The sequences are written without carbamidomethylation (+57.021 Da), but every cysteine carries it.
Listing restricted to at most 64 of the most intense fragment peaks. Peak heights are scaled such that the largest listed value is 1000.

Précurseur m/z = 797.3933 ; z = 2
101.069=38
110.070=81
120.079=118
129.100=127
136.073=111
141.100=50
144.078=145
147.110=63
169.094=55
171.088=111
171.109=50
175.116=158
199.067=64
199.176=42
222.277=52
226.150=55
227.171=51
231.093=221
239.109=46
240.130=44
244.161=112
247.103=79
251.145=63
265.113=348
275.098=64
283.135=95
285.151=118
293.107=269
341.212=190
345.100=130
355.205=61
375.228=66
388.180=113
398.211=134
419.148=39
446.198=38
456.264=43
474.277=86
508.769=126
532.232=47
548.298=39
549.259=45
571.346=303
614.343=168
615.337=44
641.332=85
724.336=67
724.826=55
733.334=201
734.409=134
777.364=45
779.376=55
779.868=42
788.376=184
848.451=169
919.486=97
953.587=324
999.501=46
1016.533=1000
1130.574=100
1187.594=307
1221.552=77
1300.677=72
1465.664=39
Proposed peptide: EYLGNPANYPVSIR isolated at M+1 (90%)
Formula: C72H109N19O22 | Monoisotopic mass: 1591.7995 Da | Intensity explained: 54% | Bonds covered: 10 of 13 | Taxon: Homo sapiens | Precursor neutral mass: 1592.772 Da (M+1 peak) | Order taken from the database: E1-Y2, P10-V11, S12-I13
Assigned peaks: 175.12 -> y1, 375.23 -> y3, 571.35 -> y5, 734.41 -> y6, 848.45 -> y7, 919.49 -> y8, 1016.53 -> y9, 508.77 -> y9^2, 1130.57 -> y10, 1187.59 -> y11, 1300.68 -> y12, 293.11 -> b2, 999.50 -> y9-NH3, 275.10 -> b2-H2O, 388.18 -> b3-H2O, 265.11 -> a2, 788.38 -> precursor-NH3^2, 141.10 -> int(PA-CO), 169.09 -> int(PA), 171.11 -> int(LG), 283.14 -> int(NPA), 285.15 -> int(LGN), 446.20 -> int(PANY), 136.07 -> immonium Y

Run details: Species: Homo sapiens. Triton X-100/TBS protein extraction, ProteoMiner low-abundance protein enrichment, tryptic digestion, peptide fractionation; LC-MS/MS on Q Exactive HF with PRM verification. Sample conditions: material: liver tissue; method: LC-MS/MS, Q Exactive HF. The experiment used HCD for fragmentation.